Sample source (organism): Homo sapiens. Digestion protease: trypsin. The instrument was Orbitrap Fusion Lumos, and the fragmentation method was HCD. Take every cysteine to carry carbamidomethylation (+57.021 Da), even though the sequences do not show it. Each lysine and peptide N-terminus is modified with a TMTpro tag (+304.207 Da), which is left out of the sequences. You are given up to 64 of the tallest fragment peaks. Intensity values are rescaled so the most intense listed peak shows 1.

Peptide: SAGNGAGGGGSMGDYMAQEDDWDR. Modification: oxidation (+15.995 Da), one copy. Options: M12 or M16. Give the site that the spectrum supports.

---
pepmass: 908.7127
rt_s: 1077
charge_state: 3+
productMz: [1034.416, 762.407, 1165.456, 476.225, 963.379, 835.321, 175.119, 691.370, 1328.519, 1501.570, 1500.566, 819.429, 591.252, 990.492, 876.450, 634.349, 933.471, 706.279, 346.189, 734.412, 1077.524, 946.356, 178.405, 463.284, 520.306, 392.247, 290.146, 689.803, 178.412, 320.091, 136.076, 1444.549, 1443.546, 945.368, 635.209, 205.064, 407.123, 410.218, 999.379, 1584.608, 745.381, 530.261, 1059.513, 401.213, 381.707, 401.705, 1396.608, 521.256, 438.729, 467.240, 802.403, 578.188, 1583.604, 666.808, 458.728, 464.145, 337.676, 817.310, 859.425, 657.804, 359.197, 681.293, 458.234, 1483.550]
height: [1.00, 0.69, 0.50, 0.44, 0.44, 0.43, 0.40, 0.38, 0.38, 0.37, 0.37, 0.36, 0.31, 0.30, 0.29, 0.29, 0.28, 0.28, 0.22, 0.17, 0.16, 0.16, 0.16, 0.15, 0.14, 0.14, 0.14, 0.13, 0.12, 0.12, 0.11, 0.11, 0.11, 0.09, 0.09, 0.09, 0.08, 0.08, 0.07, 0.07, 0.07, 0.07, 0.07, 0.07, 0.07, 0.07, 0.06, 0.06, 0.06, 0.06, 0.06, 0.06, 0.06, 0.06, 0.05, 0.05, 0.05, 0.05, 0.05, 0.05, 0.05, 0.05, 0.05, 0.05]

M12 is the site: SAGNGAGGGGSM(+15.99)GDYMAQEDDWDR. The assignment to M12 agrees with y9 at 1165.456, y10 at 1328.519 and y12 at 1500.566, while the assignment to M16 does not.

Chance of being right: 99%
Peak labels:
- imm Y, 136.076
- y1, 175.119
- int(M(+15.99)G), 205.064
- y2, 290.146
- int(M(+15.99)GD), 320.091
- b1, 392.247
- int(SM(+15.99)GD), 407.123
- b2, 463.284
- y3, 476.225
- b3, 520.306
- y4, 591.252
- b4, 634.349
- b5, 691.370
- y5, 706.279
- a6, 734.412
- b6-NH3, 745.381
- b6, 762.407
- b7-NH3, 802.403
- y6-H2O, 817.310
- b7, 819.429
- y6, 835.321
- b8-NH3, 859.425
- b8, 876.450
- b9, 933.471
- y7-H2O, 945.368
- y7-NH3, 946.356
- y7, 963.379
- b10, 990.492
- y8, 1034.416
- b11-H2O, 1059.513
- b11, 1077.524
- y9, 1165.456
- y10, 1328.519
- b14, 1396.608
- y11, 1443.546
- y11 iso1, 1444.549
- y12-NH3, 1483.550
- y12, 1500.566
- y12 iso1, 1501.570
- y13-CH4SO, 1583.604
- y13-CH4SO iso1, 1584.608